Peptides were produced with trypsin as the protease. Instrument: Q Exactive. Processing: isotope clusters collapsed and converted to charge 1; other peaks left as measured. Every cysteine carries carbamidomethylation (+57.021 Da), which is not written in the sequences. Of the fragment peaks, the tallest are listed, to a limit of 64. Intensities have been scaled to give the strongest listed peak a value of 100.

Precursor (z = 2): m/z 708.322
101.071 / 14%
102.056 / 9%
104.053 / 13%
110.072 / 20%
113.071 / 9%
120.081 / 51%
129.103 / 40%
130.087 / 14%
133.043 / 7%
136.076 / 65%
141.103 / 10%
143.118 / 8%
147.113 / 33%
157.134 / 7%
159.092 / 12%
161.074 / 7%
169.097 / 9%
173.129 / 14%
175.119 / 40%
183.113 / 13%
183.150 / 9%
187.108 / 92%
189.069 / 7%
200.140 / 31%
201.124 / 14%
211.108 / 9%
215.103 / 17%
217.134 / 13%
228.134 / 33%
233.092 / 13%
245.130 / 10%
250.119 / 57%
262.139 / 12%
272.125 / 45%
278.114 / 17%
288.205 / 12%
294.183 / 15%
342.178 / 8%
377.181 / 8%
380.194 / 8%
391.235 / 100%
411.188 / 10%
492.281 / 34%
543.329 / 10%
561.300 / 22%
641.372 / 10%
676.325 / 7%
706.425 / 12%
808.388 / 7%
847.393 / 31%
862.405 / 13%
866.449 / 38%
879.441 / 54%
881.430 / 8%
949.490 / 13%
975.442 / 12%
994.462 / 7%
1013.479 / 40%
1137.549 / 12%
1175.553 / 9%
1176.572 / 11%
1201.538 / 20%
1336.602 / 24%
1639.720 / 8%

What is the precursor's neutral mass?
1414.629 Da, the result of (m/z minus 1.00728) times 2.

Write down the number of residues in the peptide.
It contains 12 residues.

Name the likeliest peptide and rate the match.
{"DVGMM[+15.9949]CTLTPFK": "very strong"}

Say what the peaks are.
104.053 -> M immonium, 120.081 -> F immonium, 129.103 -> y1-H2O, 130.087 -> y1-NH3, 133.043 -> C(cam) immonium, 147.113 -> y1, 187.108 -> a2, 215.103 -> b2, 272.125 -> b3, 294.183 -> y2, 391.235 -> y3, 492.281 -> y4, 676.325 -> prec-CH4SO++, 706.425 -> y6, 866.449 -> y7, 1013.479 -> y8, 1137.549 -> y10-CH4SO, 1201.538 -> y10

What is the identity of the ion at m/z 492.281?
m/z 492.281: y4, the last 4 residues (TPFK), charge 1+.

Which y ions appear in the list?
y1, y2, y3, y4, y6, y7, y8 and y10.

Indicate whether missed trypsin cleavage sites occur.
No site was missed.

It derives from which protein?
Calpain, putative cysteine peptidase, Clan CA, family C2, putative (TB927.1.2120, Q4GZ09), residues 624 to 635.